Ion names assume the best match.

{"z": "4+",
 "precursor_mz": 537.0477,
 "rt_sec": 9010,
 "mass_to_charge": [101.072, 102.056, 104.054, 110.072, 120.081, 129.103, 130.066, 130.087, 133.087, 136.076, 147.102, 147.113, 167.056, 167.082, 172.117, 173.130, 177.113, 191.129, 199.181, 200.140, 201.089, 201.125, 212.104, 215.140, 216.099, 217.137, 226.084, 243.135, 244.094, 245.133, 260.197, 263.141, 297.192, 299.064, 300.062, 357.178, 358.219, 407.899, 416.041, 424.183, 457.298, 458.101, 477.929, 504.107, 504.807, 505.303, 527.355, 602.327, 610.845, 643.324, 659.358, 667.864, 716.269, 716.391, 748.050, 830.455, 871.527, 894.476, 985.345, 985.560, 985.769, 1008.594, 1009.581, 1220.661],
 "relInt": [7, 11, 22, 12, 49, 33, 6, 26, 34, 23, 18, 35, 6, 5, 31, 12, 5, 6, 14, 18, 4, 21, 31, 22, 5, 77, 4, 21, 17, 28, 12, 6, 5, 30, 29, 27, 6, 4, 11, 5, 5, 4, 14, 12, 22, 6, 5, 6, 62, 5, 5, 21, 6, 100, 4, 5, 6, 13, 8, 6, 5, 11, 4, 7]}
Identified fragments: y12++ = 716.391, a2 = 217.137, y10++ = 610.845, y1 = 147.113, y1-H2O = 129.103, int. PN = 212.104, b2 = 245.133, int. LEN = 357.178, y1-NH3 = 130.087, imm(M) = 104.054, int. LE-CO = 215.140, y8++ = 504.807, y11++ = 667.864, int. LE = 243.135, int. EN = 244.094, y12+++ = 477.929, y15++ = 894.476, y2 = 260.197, imm(H) = 110.072, y8 = 1008.594, imm(E) = 102.056, y7 = 871.527, y10-NH3++ = 602.327, b3 = 358.219, int. PNPD = 424.183, y11-NH3++ = 659.358, int. EN-CO = 216.099, int. EN-H2O = 226.084
Interpretation: MILENIPNPDHEVNRILK
Confidence in the match: 99%
Calculated monoisotopic mass: 2144.1412 Da
Mass error: +9.5 ppm
Explained intensity: 60%
Backbone bonds with an ion: 9 of 17
Protein: N-alpha-acetyltransferase 35, NatC auxiliary subunit (NAA35, Q5VZE5)
Location: 668-685
Taxon: Homo sapiens
Precursor neutral mass: 2144.162 Da
Order taken from the database: M1-I2, E4-I6, P9-D10, E12-I16

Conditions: The material is from Homo sapiens. The sample: method: Q Exactive, LC-MS/MS. Enzyme used for proteolysis: trypsin. Fragmentation used: HCD.